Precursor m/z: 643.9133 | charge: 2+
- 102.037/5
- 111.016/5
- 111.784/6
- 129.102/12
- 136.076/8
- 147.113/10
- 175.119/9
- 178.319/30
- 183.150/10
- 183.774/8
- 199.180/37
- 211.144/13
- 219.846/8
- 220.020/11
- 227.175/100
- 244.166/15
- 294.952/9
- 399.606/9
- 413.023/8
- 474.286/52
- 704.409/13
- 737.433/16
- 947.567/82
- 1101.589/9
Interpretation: LIIPLVVHSAPK - good, 90%
Modifications: none | Molecular formula: C62H107N15O14 | Calculated monoisotopic mass: 1285.8122 Da | Error: -0.1 ppm | Cleavages seen: 5 of 11 | Source protein: Replication timing regulatory factor 1 S homeolog (rif1.S, I6N3H5)
Ions assigned:
y1-H2O 129.102
y1 147.113
internal-IP-CO 183.150
a2 199.180
internal-IP 211.144
b2 227.175
y2 244.166
y9²⁺ 474.286
y7 737.433
y9 947.567

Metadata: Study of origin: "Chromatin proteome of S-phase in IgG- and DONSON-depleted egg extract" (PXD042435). The sample was sourced from Xenopus laevis. Sample details: material: egg extract replicating chromatin; fraction: band 02. Digestion was done with trypsin. Instrument for these spectra: Orbitrap Fusion Lumos.